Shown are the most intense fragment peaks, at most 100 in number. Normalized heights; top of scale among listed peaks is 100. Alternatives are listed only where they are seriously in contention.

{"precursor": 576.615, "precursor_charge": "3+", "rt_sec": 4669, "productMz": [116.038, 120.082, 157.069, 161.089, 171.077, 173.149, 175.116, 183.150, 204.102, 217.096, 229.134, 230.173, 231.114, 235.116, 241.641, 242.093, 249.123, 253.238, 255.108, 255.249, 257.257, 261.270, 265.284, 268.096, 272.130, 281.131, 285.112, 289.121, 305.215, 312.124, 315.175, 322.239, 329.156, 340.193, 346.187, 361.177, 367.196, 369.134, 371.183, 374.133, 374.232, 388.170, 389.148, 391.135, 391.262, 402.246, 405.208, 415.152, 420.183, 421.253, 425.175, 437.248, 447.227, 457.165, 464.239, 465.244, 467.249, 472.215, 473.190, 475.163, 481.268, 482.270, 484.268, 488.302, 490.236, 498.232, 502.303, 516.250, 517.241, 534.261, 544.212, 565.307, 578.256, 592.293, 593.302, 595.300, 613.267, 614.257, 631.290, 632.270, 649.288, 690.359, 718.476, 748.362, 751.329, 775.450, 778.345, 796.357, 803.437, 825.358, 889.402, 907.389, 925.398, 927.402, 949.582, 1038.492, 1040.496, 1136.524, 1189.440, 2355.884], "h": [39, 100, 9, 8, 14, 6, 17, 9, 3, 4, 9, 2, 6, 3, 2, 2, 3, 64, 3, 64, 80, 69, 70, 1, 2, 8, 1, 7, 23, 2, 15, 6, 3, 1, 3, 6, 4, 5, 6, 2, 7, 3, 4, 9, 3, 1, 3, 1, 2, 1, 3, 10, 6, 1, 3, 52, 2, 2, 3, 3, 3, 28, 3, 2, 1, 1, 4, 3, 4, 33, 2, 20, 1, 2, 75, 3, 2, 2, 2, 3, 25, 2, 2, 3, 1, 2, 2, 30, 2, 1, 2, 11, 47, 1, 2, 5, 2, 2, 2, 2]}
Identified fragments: 175.116 [y1 +R], 447.227 [y4 +TGN], 534.261 [y5 +S], 649.288 [y6 +D], 796.357 [y7 +F], 925.398 [y8 +E], 465.244 [b1 +[TMTpro]-C[Carbamidomethyl]], 593.302 [b2 +Q], 690.359 [b3 +P], 803.437 [b4 +I], 329.156 [y3-NH3], 516.250 [y5-H2O], 778.345 [y7-H2O], 907.389 [y8-H2O], 437.248 [a1], 565.307 [a2], 120.082 [F immonium], 305.215 [whole tag]
Call: [TMTpro]-C[Carbamidomethyl]QPIEFDSTGNR, probability 99%
Intensity explained: 40%; Bonds covered: 9 of 11; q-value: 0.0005; Observed mass: 1726.823 Da; Order not fixed by the main ion series: T9-N11

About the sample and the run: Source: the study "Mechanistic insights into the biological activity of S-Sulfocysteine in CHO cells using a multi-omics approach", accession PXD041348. The sample was sourced from Cricetulus griseus. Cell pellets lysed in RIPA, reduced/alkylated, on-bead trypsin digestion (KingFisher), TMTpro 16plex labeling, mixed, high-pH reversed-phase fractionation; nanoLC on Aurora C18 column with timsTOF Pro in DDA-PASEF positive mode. Recorded for this sample: run type: fraction series; strain: CHO-K1 GS; material: cells; extract: tryptic peptides, high pH reversed-phase fraction; fraction: fraction 2. Digestion enzyme: trypsin. Data were collected on timsTOF Pro.